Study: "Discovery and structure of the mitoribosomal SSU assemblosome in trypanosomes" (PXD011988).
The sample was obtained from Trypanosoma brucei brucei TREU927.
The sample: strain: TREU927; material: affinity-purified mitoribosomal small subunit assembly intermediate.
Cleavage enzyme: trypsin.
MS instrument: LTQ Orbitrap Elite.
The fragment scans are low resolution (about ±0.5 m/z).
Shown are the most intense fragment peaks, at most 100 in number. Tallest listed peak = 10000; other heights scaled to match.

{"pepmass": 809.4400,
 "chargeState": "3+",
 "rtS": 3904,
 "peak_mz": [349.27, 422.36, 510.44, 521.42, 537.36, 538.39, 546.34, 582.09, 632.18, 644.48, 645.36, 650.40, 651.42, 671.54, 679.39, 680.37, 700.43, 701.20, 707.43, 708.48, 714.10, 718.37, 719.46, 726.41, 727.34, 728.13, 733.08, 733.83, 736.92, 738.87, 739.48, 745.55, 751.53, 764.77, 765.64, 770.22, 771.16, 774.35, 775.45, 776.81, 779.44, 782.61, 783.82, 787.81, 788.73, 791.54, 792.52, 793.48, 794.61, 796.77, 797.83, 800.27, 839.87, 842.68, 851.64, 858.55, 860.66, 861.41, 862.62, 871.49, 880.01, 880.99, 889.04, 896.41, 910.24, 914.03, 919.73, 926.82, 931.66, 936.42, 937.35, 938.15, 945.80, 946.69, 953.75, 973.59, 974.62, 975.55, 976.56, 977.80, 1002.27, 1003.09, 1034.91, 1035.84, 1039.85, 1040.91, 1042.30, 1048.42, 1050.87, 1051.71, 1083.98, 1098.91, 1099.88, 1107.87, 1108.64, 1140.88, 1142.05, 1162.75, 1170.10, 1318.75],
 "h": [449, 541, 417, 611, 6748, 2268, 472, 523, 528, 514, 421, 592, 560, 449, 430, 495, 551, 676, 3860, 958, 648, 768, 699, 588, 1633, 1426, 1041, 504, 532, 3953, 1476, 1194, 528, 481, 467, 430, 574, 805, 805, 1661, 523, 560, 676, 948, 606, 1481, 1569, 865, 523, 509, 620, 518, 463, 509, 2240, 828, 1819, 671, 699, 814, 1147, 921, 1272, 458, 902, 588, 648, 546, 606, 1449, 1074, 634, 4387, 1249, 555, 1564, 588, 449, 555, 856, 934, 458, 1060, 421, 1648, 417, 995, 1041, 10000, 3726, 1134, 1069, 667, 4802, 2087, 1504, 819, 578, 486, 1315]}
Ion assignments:
* 422.36 = y3 +FKK
* 521.42 = y4 +V
* 976.56 = y8
* 1162.75 = y9 +W
* 727.34 = y11^2+ +YK
* 910.24 = y14^2+ +ID(na)D
* 945.80 = y15^2+ +A
* 1002.27 = y16^2+ +L
* 1050.87 = y17^2+ +P
* 1107.87 = y18^2+ +N
* 738.87 = y18^3+
* 537.36 = b5
* 858.55 = b8 +AID(na)
* 973.59 = b9 +D
* 1140.88 = b19^2+
* 774.35 = b13-H2O^2+
* 538.39 = b5 isotope
* 974.62 = b9 isotope
Top candidate: VLNPLAIDDYKWDQLVVFKK with a sodium ion in place of a proton (+21.982 Da); the site is not settled - 90%